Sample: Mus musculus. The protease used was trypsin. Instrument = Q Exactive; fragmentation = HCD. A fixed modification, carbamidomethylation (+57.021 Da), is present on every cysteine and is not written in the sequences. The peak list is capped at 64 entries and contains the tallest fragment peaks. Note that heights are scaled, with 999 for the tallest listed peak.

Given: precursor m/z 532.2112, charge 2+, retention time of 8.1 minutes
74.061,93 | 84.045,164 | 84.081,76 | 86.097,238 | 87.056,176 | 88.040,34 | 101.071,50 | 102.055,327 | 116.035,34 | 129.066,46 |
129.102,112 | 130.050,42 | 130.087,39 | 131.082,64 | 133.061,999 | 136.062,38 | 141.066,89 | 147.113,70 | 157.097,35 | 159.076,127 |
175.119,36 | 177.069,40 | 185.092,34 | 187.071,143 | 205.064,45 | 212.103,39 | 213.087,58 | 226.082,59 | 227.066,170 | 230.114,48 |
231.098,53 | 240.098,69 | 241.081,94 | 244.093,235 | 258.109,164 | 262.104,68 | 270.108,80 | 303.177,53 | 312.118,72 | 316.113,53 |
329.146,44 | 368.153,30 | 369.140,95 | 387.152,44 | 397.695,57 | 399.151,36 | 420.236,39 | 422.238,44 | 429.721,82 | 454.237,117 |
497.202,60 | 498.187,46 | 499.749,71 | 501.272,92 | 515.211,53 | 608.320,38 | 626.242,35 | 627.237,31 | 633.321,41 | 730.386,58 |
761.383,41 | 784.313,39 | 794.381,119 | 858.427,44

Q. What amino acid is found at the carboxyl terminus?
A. Asparagine, written N.

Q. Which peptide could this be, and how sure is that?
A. QEAGEEGTEN
Match confidence: high

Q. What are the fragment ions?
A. {"74.06": "imm(T)", "84.05": "imm(E-H2O)", "87.06": "imm(N)", "101.07": "a1", "102.06": "imm(E)", "116.04": "y1-NH3", "133.06": "y1", "230.11": "a2", "240.10": "b2-H2O", "241.08": "b2-NH3", "244.09": "y2-H2O", "258.11": "b2", "262.10": "y2", "312.12": "b3-NH3", "316.11": "internal GEE", "329.15": "b3", "368.15": "b4-H2O", "369.14": "b4-NH3", "387.15": "internal EAGE", "497.20": "b5-H2O", "498.19": "b5-NH3", "515.21": "b5", "626.24": "b6-H2O", "784.31": "b8-H2O"}

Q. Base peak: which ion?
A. The annotation at m/z 133.061 is y1, which stands for the last residue (N), charge 1+.